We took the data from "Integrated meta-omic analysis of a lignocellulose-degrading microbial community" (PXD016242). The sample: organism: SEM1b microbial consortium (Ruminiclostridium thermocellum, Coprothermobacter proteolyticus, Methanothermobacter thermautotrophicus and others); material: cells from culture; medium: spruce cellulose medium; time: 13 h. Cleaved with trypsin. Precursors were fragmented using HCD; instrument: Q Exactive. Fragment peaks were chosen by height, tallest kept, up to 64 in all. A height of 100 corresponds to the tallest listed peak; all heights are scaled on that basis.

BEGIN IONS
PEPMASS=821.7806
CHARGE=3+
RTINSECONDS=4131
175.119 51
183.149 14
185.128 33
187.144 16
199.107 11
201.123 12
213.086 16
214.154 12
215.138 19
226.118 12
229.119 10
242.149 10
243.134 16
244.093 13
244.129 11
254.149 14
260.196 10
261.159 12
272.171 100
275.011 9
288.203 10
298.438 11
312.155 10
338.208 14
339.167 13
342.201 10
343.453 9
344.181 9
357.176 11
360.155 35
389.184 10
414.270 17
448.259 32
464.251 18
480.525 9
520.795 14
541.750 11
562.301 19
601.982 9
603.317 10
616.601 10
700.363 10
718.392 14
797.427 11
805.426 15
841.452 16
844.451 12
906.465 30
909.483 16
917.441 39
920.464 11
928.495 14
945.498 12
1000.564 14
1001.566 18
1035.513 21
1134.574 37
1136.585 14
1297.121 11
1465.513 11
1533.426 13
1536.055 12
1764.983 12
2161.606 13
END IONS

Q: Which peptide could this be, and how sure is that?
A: {"QILM[Oxidation]TLQTIASLVETSGVNGMLK": "99%"}

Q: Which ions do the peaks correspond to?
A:
y2	260.196
y4	448.259
y5	562.301
y7	718.392
y8	805.426
y9	906.465
y10	1035.513
y11	1134.574
b2	242.149
b5	603.317
b7	844.451
b8	945.498
b3-NH3	338.208
a2	214.154
int SGV-H2O	226.118
int SGV	244.129
int LVE	342.201

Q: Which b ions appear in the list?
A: b2, b5, b7 and b8.

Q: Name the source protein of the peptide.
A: 5,10-methenyltetrahydromethanopterin hydrogenase (HmdII, Q9P9H7, Methanothermobacter thermautotrophicus), residues 239 to 261 (other genes whose proteins hold it: 2).

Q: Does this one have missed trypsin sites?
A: Missed sites: 0.

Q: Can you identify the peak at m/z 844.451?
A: Peak at m/z 844.451, assigned b7: the first 7 residues (QILMTLQ), charge 1+.